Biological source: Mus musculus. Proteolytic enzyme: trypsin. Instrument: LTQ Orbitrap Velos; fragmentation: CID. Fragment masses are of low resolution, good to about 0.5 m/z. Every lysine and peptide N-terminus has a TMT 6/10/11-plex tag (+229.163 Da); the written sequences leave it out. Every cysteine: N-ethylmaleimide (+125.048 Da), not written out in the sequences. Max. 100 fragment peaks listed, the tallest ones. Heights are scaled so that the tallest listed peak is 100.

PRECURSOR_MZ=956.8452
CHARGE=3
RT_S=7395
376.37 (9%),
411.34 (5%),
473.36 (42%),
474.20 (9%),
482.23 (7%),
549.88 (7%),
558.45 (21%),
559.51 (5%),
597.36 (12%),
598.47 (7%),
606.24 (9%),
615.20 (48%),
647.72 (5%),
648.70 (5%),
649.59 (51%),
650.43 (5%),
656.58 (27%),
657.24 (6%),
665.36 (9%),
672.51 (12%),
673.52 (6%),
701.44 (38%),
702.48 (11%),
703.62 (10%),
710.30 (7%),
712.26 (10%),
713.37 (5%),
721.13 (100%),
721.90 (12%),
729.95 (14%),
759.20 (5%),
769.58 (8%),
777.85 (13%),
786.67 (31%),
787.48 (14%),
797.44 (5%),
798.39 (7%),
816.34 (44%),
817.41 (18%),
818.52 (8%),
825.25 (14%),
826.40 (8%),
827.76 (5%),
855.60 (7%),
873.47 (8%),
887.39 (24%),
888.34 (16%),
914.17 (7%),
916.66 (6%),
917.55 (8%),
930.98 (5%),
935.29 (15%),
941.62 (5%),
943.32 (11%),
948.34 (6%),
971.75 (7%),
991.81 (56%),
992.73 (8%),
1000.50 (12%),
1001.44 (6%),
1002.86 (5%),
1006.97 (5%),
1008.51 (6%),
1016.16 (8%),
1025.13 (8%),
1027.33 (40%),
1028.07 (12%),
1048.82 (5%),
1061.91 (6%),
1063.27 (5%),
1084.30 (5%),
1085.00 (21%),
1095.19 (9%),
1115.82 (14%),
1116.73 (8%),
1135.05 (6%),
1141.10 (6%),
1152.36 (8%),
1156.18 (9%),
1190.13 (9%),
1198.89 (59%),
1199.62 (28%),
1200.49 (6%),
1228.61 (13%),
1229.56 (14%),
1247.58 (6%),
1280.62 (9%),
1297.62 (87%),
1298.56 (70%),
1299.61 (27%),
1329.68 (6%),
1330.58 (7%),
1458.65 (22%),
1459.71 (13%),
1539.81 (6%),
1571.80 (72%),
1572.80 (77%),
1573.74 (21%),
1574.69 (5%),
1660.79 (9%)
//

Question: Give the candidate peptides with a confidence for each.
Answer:
- TLDLSNNQLTEIPAELADCPK, very strong, 99%

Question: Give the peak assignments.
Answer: 376.37 (y1), 473.36 (y2), 474.20 (y2+i), 558.45 (b8^2), 649.59 (y9^2), 656.58 (b10-H2O^2), 665.36 (b10^2), 672.51 (b4), 673.52 (b4+i), 701.44 (y3), 702.48 (y3+i), 721.13 (b11-H2O^2), 729.95 (b11^2), 786.67 (b12^2), 798.39 (y4-H2O), 816.34 (y4), 817.41 (y4+i), 873.47 (b6), 887.39 (y5), 888.34 (y5+i), 935.29 (b15^2), 941.62 (y14^2), 991.81 (b16^2), 1000.50 (y6), 1001.44 (y6+i), 1027.33 (b17^2), 1085.00 (b18^2), 1198.89 (b19^2), 1228.61 (b9), 1280.62 (y9-NH3), 1297.62 (y9), 1298.56 (y9+i), 1329.68 (b10), 1458.65 (b11), 1459.71 (b11+i), 1539.81 (y11), 1571.80 (b12), 1572.80 (b12+i)

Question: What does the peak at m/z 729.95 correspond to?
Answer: What appears at m/z 729.95 is b11^2, namely the first 11 residues (TLDLSNNQLTE), charge 2+.

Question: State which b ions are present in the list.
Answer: b4, b6, b8, b9, b10, b11, b12, b15, b16, b17, b18 and b19.

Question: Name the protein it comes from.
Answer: Leucine-rich repeat-containing protein 47 (Lrrc47, Q505F5), residues 208 to 228.

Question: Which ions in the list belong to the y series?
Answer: y1, y2, y3, y4, y5, y6, y9, y11 and y14.